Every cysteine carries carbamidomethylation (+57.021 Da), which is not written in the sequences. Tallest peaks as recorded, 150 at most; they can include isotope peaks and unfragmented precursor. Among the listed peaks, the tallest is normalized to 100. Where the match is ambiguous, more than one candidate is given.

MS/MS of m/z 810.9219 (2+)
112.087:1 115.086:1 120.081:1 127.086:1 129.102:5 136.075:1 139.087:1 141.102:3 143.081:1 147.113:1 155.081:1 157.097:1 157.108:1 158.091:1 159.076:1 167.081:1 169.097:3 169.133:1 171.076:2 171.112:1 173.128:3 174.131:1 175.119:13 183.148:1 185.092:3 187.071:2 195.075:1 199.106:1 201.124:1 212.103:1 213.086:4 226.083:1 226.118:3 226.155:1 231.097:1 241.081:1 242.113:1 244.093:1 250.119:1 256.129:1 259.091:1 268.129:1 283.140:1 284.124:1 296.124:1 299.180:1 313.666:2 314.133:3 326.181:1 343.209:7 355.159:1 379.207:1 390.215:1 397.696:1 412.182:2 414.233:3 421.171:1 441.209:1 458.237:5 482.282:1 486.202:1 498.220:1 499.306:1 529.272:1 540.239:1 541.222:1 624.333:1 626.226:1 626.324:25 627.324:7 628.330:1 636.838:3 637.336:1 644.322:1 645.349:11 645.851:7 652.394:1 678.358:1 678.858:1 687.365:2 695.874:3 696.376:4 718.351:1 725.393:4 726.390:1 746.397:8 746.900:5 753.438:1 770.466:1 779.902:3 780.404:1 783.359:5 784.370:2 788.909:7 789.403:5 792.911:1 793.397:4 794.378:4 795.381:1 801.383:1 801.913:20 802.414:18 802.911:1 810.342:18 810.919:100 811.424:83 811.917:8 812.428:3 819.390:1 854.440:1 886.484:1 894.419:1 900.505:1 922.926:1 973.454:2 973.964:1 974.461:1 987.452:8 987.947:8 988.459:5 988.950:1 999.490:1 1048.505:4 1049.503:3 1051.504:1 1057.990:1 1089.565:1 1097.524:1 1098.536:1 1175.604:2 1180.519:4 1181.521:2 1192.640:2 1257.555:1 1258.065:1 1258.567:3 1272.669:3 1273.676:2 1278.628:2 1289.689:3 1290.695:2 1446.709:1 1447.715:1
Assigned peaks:
y1 +R	175.119
y3 +PA	343.209
y4 +R	499.306
y7 +TGI	770.466
y11	1192.640
y12 +P	1289.689
y12++	645.349
y13++ +T	695.874
y14++ +T	746.397
b2 +ET	231.097
b12	1278.628
b14 +PA	1446.709
y1-H2O	157.108
y1-NH3	158.091
y3-NH3	326.181
y4-NH3	482.282
y6-NH3	652.394
y7-NH3	753.438
y8-NH3	900.505
y11-NH3	1175.604
y12-NH3	1272.669
y12-NH3++	636.838
y13-NH3++	687.365
b2-H2O	213.086
b3-H2O	314.133
b5-H2O	498.220
parent-H2O++	801.913
parent++	810.919
immonium R-NH3	112.087
immonium F	120.081
y12-NH3++ M+1	637.336
y12++ M+1	645.851
y13++ M+1	696.376
y14++ M+1	746.900
parent-H2O++ M+1	802.414
parent-H2O++ M+2	802.911
parent++ M+1	811.424
y12-NH3 M+1	1273.676
y12 M+1	1290.695
b14 M+1	1447.715
Call: ETTPSSTFTGIRPAR
ID confidence: 0.99
Close rivals: nothing close
Modified residues: none; Elemental formula: C69H113N21O24; Precursor mass error: +1.5 ppm; Bonds covered: 8 of 14; Observed mass: 1619.829 Da; Residues whose order the peaks leave open: S5-F8, T9-I11, P13-A14

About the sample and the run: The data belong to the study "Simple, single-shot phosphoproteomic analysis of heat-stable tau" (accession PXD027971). Species listed for the study: Macaca mulatta and Rattus norvegicus. Sample conditions: material: dorsolateral prefrontal cortex; time: 19.5 years of age; age group: aged, low tau phosphorylation; extract: heat-stable fraction, total lysate (unenriched). Proteins were proteolysed with trypsin. The instrument was Q Exactive.